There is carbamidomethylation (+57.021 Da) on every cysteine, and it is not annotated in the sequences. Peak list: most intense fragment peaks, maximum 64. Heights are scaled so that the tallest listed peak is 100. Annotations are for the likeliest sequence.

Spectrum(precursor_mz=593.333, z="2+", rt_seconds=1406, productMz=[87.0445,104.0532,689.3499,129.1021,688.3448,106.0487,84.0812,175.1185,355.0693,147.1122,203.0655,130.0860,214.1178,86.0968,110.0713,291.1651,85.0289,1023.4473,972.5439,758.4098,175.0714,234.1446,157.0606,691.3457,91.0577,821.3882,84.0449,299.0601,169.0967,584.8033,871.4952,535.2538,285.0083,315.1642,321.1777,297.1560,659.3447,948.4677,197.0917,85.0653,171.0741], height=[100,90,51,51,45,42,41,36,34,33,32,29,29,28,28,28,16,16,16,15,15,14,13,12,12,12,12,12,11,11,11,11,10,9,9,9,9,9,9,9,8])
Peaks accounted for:
m/z 147.1122: y1 +K
m/z 234.1446: y2 +S
m/z 291.1651: y3 +G
m/z 659.3447: y6 +RPD
m/z 758.4098: y7 +V
m/z 871.4952: y8 +L
m/z 972.5439: y9 +T
m/z 214.1178: b2 +VN
m/z 315.1642: b3 +T
m/z 129.1021: y1-H2O
m/z 130.0860: y1-NH3
m/z 197.0917: b2-NH3
m/z 297.1560: b3-H2O
m/z 84.0812: imm K-NH3
m/z 86.0968: imm L/I
Possible peptides:
1. VNTLVRPDGSK (99%)
Formula: C50H88N16O17 | Cleavages seen: 7 of 10 | From protein: Large ribosomal subunit protein uL23 N-terminal domain-containing protein (PANT1444_LOCUS4976, A0A7S0E9A1) | Location: 115-125 | Observed mass: 1184.651 Da | Order not shown by the fragments: V1-N2, R6-D8

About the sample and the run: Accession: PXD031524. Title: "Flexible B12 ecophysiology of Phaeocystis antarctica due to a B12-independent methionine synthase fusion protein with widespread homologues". The material is from Phaeocystis antarctica. Proteins were cut into peptides with trypsin. MS used: Q Exactive.